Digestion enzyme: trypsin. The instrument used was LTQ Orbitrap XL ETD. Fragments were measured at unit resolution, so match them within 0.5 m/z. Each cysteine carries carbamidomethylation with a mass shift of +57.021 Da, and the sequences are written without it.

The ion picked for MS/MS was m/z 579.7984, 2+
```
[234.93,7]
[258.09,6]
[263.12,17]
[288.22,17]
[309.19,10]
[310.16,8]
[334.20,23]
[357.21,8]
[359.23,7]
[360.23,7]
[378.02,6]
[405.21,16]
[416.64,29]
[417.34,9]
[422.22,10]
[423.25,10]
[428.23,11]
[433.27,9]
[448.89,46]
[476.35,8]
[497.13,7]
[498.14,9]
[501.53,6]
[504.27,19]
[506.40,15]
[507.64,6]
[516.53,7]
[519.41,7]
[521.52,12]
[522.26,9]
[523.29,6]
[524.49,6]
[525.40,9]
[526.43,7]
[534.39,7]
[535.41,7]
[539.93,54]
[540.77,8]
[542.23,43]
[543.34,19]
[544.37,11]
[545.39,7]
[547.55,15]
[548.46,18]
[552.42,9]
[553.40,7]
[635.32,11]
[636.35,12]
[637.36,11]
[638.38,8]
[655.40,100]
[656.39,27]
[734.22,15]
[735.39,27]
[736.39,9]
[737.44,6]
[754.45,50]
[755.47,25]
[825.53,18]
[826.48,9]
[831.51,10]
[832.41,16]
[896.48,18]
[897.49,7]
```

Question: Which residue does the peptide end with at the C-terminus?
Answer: It is lysine (K).

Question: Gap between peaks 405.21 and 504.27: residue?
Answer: Between the peaks lies a gap of 99.06, matching valine (V), for which the residue mass is 99.07.

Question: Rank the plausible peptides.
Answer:
1. FDAAVLNSHGK (99%)

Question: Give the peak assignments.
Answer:
655.40,y6
754.45,y7
448.89,y9++
542.23,y5
656.39,y6 isotope
755.47,y7 isotope
334.20,b3
543.34,y5 isotope
504.27,b5
825.53,y8
896.48,y9
263.12,b2
405.21,b4
506.40,y10++
428.23,y4
826.48,y8 isotope
897.49,y9 isotope

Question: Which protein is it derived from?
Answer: Uncharacterized protein (TCDM_08956, V5BFM4), residues 127 to 137.